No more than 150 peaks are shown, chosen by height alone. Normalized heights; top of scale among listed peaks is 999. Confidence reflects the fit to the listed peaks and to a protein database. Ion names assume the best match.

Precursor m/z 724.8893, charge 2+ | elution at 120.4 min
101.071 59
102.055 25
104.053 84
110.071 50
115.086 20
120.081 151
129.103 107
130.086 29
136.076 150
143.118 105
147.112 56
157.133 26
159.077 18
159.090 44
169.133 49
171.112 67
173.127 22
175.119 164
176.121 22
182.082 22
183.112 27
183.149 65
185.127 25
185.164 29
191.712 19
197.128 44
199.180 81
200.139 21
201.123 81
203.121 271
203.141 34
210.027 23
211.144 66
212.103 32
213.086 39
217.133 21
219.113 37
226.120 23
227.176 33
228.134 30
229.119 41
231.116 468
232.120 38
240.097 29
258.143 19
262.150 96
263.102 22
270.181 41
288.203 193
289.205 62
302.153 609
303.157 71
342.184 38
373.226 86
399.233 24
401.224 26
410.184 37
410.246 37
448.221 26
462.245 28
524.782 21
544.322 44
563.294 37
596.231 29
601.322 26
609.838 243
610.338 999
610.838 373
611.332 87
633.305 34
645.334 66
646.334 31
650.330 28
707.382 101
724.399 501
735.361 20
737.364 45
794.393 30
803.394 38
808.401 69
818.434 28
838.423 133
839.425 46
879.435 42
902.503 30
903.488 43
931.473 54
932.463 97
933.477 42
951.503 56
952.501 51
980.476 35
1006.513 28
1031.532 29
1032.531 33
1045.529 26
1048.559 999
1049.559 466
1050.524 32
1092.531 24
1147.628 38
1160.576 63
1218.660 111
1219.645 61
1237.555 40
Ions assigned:
  101.071 imm Q
  104.053 imm M
  136.076 imm Y
  143.118 internal VA-28
  157.133 internal AL-28
  169.133 internal VP-28
  171.112 internal VA
  175.119 y1
  176.121 y1+i
  183.149 internal PL-28
  185.127 internal AL
  197.128 internal VP
  203.121 a2
  211.144 internal PL
  231.116 b2
  232.120 b2+i
  270.181 internal VAV
  302.153 b3
  303.157 b3+i
  342.184 internal PLM
  373.226 a4
  399.233 y3-17
  401.224 b4
  524.782 y9^2
  544.322 y5
  601.322 y11-17^2
  609.838 y11^2
  633.305 internal PLMYGA
  707.382 y6
  838.423 y7
  839.425 y7+i
  951.503 y8
  952.501 y8+i
  1031.532 y9-17
  1032.531 y9-17+i
  1048.559 y9
  1049.559 y9+i
  1147.628 y10
  1218.660 y11
Putative peptide: MVAVPLMYGALQR - 98%
Modified residues: none
Theoretical neutral mass: 1447.7680 Da
Precursor error: -2.7 ppm
Explained intensity: 52%
Bond coverage: 8 of 12
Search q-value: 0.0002
Neutral mass: 1447.764 Da
Residues whose order the peaks leave open: M1-V2, G9-Q12

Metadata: This one is from Dreissena rostriformis bugensis. Experimental condition: material: digestive gland. Digestion: trypsin. The instrument was Q Exactive HF-X.